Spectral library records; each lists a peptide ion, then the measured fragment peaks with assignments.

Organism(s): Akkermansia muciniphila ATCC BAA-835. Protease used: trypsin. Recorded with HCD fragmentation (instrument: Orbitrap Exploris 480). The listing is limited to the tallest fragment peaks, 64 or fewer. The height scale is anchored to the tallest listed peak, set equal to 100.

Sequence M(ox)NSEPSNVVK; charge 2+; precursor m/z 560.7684
105.066=30
110.071=27
120.081=24
129.102=41 = y1-H2O
130.086=15 = y1-NH3
136.076=21
147.113=28 = y1
175.119=29
181.061=17
198.087=12 = b2-CH4SO
199.071=11
216.098=37
217.064=26
245.058=11 = b2-NH3
246.128=7
246.181=14 = y2
262.086=34 = b2
271.176=11
274.122=11
274.185=7
283.144=14
299.133=9 = PSN internal
319.161=7
322.192=9 = y6++
331.108=6 = b3-H2O
349.119=11 = b3
349.184=6
370.205=6
398.204=18 = PSNV internal
418.228=8
461.252=6
497.274=11 = PSNVV internal
508.257=6
520.256=11
528.764=8
544.296=20
546.327=10 = y5
551.761=19 = precursor-H2O++
552.751=7
574.295=14
575.298=20
617.360=8
643.378=100 = y6
650.808=9
674.368=13
675.367=15
686.322=7
754.415=10 = y7-H2O
772.417=19 = y7
774.408=9
775.415=19
776.421=31
777.438=6
841.443=10 = y8-H2O
859.455=34 = y8
882.425=9
887.443=8
903.447=7
904.459=26
905.459=72
973.496=12 = y9
983.476=15
984.462=7
1016.495=8
Conf.: 99%